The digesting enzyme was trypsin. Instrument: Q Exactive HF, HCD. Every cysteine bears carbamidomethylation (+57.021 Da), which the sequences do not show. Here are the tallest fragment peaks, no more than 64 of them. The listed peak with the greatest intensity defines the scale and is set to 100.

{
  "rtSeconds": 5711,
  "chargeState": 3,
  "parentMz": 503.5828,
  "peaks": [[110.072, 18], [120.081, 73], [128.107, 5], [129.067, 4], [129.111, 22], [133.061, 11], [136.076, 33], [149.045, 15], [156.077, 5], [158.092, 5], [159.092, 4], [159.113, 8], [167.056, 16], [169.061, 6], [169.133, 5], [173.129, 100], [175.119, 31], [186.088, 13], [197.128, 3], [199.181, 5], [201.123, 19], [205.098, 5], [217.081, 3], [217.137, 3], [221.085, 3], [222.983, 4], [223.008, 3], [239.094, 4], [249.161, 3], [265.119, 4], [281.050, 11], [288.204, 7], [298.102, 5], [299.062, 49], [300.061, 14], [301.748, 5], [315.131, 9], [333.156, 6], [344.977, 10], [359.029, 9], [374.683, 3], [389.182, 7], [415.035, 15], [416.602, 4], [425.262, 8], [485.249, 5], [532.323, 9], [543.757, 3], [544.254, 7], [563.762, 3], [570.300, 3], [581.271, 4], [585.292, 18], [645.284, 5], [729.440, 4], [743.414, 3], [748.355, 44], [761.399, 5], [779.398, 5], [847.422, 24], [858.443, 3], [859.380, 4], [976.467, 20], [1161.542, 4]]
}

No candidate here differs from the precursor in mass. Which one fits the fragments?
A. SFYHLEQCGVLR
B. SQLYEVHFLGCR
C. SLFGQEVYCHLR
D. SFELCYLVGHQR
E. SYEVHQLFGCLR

Option C.

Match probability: 99%
Assignments: y1+ 175.119, y2+ 288.204, y3+ 425.262, y4+ 585.292, y5+ 748.355, y5++ 374.683, y6+ 847.422, y7+ 976.467, y9+ 1161.542, y9++ 581.271, b2+ 201.123, y1-NH3+ 158.092, y8-H2O++ 543.757, y8-NH3++ 544.254, b6-NH3+ 645.284, a2+ 173.129, internal GQ 186.088, internal FG 205.098, internal GQE 315.131, internal FGQ 333.156, Imm-H 110.072, Imm-F 120.081, Imm-Y 136.076